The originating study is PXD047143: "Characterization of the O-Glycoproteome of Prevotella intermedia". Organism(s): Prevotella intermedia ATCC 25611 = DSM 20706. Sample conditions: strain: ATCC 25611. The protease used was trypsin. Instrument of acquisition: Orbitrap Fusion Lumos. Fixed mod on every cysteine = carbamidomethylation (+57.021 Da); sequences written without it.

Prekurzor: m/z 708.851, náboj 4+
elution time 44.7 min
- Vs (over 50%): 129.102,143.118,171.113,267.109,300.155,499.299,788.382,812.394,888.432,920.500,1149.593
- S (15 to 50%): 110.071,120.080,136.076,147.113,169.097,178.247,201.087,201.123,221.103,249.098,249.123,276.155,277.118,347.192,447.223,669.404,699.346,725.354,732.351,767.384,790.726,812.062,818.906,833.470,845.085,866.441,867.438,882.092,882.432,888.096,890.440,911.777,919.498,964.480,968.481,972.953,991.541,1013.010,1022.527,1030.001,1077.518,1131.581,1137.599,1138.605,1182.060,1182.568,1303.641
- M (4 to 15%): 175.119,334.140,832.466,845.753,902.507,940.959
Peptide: VAEVAPAHIYSMM[Oxidation]IGSHGVGWIYAEK
Conf.: 55%
Not ruled out: VAEVAPAHIYSM[Oxidation]MIGSHGVGWIYAEK - 40%
These differ only in where the modification sits.
Measured neutral mass: 2831.375 Da
What each peak is (top candidate): [(147.113, "y1"), (276.155, "y2"), (347.192, "y3"), (866.441, "y7"), (1022.527, "y9"), (1303.641, "y12"), (972.953, "y17²⁺"), (732.351, "y19³⁺"), (1182.060, "y21²⁺"), (788.382, "y21³⁺"), (812.062, "y22³⁺"), (845.085, "y23³⁺"), (888.096, "y24³⁺"), (911.777, "y25³⁺"), (171.113, "b2"), (300.155, "b3"), (129.102, "y1-H2O"), (940.959, "y17-CH4SO²⁺"), (143.118, "a2"), (110.071, "imm. H"), (136.076, "imm. Y"), (812.394, "y22³⁺ 13C"), (888.432, "y24³⁺ 13C"), (1182.568, "y21²⁺ 13C")]
Another precursor seems to contribute: EFFASYGIPVQR [z=2] - y1 175.119, b2 277.118, y4 499.299, y6 669.404, y7 832.466, y8 919.498, y10 1137.599